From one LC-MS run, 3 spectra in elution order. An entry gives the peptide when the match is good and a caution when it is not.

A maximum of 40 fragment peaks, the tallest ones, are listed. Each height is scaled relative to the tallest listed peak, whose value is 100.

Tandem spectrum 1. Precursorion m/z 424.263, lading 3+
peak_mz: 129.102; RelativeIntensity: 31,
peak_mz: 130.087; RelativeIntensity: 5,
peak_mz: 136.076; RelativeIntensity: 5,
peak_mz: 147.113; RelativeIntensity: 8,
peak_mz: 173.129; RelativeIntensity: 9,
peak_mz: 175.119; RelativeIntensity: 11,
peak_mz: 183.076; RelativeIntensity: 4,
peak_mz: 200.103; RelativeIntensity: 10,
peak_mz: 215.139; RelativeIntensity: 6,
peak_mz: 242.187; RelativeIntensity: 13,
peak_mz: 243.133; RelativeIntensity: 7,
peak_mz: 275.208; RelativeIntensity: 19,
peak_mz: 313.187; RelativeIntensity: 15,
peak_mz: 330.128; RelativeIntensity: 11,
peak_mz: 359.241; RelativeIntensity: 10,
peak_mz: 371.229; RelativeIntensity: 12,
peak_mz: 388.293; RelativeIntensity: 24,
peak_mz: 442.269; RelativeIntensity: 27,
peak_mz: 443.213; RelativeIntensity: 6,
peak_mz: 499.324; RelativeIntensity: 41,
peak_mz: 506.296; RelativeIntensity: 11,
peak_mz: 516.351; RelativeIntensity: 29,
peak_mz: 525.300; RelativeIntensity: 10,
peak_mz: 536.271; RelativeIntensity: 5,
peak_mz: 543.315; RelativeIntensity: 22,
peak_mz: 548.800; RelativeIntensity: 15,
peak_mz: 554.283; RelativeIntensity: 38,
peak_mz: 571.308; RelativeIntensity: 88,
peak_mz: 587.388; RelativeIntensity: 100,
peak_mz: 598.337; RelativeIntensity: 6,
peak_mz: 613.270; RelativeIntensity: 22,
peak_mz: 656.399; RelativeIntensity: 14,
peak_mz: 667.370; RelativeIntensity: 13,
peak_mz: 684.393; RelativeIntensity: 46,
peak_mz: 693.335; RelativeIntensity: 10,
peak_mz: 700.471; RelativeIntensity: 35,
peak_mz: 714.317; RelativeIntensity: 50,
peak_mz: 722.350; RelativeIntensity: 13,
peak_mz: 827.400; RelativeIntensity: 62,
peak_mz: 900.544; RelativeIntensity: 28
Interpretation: TAEKLLLNQLK [0.90]
Formula: C57H103N15O17; Intensity explained: 17%; From protein: XPG N-terminal domain-containing protein (PPAR00522_LOCUS10573, A0A7S0V514); Observed mass: 1269.767 Da
Peaks accounted for: 129.102 y1-H2O | 442.269 b8^2 | 543.315 b5 | 656.399 b6 | 242.187 y2-H2O | 371.229 y3-NH3 | 506.296 b9^2 | 525.300 b5-H2O | 147.113 y1 | 130.087 y1-NH3

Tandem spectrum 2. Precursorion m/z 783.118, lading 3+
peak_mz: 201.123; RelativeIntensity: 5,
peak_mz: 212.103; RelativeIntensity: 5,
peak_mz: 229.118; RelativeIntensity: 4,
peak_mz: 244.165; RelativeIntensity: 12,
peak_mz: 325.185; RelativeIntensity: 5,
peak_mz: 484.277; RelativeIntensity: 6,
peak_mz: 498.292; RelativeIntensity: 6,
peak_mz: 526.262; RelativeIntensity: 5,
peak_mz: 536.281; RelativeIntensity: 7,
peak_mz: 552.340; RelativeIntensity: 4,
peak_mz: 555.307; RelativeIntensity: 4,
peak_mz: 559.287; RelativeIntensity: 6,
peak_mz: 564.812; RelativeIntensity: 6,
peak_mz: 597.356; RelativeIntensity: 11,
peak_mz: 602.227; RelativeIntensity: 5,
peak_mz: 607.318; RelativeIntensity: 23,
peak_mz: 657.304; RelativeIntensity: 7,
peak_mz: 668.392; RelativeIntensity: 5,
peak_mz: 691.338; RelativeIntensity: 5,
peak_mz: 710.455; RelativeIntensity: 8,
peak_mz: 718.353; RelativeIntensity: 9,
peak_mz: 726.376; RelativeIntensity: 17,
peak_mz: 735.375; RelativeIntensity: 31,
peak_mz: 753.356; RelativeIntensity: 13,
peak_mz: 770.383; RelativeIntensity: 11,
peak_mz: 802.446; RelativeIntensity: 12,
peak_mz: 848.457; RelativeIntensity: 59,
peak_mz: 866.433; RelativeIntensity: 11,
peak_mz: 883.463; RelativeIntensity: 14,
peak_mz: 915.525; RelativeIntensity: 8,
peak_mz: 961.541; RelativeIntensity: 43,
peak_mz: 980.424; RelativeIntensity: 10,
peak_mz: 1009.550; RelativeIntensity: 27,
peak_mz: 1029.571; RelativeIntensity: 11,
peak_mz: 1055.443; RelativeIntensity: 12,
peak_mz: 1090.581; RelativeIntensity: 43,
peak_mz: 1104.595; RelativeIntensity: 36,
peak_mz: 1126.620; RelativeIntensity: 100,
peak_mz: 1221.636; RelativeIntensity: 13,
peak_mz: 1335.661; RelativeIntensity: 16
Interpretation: LLGDVVIANGGVLPNINSMLLPK [0.90]
Formula: C106H183N27O30S; Intensity explained: 33%; From protein: Histone H2A (PPAR00522_LOCUS13584, A0A7S0V360); Observed mass: 2346.332 Da
Peaks accounted for: 1126.620 y10 | 1009.550 b11 | 802.446 y7 | 244.165 y2 | 597.356 b6 | 1029.571 y9 | 915.525 y8 | 657.304 internal-PNINSM | 498.292 b5 | 325.185 internal-LPN | 526.262 internal-PNINS | 555.307 y10-NH3^2

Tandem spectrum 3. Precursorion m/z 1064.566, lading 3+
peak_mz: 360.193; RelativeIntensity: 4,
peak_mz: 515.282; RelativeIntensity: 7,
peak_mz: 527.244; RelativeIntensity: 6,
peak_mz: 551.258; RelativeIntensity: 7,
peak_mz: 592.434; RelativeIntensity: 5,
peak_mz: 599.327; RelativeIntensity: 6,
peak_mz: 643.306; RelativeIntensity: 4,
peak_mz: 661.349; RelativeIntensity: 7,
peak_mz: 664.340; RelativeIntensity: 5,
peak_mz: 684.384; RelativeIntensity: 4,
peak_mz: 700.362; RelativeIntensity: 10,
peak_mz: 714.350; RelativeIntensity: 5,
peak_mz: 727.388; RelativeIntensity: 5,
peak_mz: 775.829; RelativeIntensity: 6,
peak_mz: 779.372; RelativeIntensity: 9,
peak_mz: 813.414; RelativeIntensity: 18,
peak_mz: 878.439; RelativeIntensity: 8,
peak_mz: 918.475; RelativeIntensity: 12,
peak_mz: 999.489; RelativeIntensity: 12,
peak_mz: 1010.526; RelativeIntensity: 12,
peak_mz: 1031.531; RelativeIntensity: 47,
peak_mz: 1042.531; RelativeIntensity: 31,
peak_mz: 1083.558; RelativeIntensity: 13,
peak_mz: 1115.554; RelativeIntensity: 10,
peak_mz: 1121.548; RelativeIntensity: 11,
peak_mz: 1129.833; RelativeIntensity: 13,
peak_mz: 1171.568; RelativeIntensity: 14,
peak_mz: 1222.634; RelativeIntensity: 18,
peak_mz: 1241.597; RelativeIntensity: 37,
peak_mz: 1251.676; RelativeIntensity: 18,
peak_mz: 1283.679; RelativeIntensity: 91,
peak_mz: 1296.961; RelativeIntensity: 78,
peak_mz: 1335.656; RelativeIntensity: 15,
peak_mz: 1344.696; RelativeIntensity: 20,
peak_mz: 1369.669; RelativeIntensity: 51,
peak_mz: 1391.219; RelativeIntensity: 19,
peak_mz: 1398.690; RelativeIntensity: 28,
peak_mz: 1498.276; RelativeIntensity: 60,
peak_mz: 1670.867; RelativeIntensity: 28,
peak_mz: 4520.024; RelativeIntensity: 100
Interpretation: VPTNDVSVVDLTVLLEKQASYEEIM(ox)AALK [0.60]
Observed mass: 3190.676 Da
Peaks accounted for: 1283.679 y23^2 | 1498.276 y27^2 | 1369.669 y12 | 1031.531 y28^3 | 1241.597 y11 | 1222.634 b12-H2O | 1083.558 y9 | 918.475 y16-NH3^2 | 527.244 b5
Further peaks fit a co-eluting peptide: IVM(ox)VGTLTGLQWGIYDAFK, charge 2, m/z 1064.56; its peaks: 360.193 b3 | 643.306 y5 | 813.414 y7 | 999.489 y8

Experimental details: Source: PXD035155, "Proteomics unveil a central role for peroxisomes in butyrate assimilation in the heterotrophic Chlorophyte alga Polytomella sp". The biological material was derived from Polytomella sp. SAG 198.80. Recorded for this sample: strain: SAG 198.80; material: cells; medium: HBP medium with butyrate (1 gC/L); time: exponential growth phase. Digestion: trypsin. Mass spectrometer: Q Exactive HF.